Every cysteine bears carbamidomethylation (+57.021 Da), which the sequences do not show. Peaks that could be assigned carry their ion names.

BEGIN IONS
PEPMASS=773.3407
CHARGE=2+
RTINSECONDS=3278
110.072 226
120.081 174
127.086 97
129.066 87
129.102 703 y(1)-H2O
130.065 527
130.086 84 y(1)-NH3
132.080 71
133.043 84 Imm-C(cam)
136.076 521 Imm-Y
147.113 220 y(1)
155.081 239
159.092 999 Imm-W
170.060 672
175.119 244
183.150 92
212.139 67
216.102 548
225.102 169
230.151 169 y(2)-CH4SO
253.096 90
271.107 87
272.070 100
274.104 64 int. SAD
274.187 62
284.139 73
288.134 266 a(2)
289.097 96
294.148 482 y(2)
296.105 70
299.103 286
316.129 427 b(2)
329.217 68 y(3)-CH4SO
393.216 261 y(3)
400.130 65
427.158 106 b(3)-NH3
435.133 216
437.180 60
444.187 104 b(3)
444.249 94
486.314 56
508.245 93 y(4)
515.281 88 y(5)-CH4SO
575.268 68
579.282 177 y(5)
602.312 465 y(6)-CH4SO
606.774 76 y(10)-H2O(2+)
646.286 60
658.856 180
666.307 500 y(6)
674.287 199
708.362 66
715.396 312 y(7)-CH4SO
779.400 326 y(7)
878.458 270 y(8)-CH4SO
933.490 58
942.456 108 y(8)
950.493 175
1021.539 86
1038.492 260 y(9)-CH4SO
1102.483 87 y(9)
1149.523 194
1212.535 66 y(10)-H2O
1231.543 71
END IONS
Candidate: WEQCYLSADVM(+15.99)K
ID confidence: 99%
Mods: oxidation on M11; Chemical formula: C67H100N16O22S2; Error: +1.9 ppm; Bonds covered: 10 of 11; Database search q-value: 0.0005; Observed mass: 1544.667 Da; Residues the ladder does not order: W1-E2

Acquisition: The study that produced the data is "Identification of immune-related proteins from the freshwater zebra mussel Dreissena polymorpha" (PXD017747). Species of origin: Dreissena polymorpha. Proteolytic enzyme: trypsin. Instrument = Q Exactive HF.